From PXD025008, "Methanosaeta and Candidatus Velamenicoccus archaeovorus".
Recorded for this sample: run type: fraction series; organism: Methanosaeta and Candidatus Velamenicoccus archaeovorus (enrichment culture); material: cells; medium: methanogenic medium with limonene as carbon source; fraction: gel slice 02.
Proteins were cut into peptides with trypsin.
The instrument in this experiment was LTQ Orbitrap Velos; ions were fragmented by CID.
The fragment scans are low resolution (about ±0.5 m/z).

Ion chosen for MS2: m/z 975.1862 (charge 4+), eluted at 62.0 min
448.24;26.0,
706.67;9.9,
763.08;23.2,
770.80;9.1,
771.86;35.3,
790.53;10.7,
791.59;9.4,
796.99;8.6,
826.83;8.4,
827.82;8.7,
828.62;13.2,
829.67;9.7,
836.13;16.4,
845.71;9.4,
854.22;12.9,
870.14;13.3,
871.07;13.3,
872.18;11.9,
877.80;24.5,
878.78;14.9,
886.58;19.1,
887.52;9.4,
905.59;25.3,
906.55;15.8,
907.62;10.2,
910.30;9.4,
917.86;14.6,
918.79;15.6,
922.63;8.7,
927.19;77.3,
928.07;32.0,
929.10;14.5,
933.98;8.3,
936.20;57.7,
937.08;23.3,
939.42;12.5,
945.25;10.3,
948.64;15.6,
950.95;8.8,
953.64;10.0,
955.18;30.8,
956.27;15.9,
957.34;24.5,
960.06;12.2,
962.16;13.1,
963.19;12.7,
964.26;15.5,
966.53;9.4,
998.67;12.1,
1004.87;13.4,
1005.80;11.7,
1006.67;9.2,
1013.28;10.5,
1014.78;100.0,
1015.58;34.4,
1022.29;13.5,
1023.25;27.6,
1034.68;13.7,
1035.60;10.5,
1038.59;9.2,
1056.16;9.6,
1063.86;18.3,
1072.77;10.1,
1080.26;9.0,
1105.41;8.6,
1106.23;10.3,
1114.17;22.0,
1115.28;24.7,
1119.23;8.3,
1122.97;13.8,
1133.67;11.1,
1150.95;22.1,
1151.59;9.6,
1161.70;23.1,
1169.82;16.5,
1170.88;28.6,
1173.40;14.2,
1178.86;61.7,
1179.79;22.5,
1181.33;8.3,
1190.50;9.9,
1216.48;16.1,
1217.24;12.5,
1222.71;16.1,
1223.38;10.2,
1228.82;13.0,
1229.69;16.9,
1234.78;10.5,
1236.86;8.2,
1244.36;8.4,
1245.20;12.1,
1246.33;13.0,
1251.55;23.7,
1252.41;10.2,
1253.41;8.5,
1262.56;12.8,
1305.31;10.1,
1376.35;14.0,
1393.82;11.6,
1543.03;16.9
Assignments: 448.24 = y4, 790.53 = y7 +NDI, 905.59 = y8 +D, 1034.68 = y9 +E, 1262.56 = y11 +NN, 1393.82 = y12 +M, 964.26 = y17²⁺, 1014.78 = y18²⁺ +T, 1178.86 = y21²⁺ +QTV, 771.86 = b13²⁺, 886.58 = b15²⁺ +QT, 936.20 = b16²⁺ +V, 1022.29 = b18²⁺ +TA, 1122.97 = b20²⁺ +DS, 955.18 = y17-H2O²⁺, 906.55 = y8 13C, 1035.60 = y9 13C
Best match: DVSENTEYDKM(ox)TIQTVTADSIM(ox)MNNEDNDITLSK
Confidence: low
Runners-up: DVSENTEYDKM(ox)TIQTVTADSIMM(ox)NNEDNDITLSK, low
The site of the modification is ambiguous.
Measured neutral mass: 3896.716 Da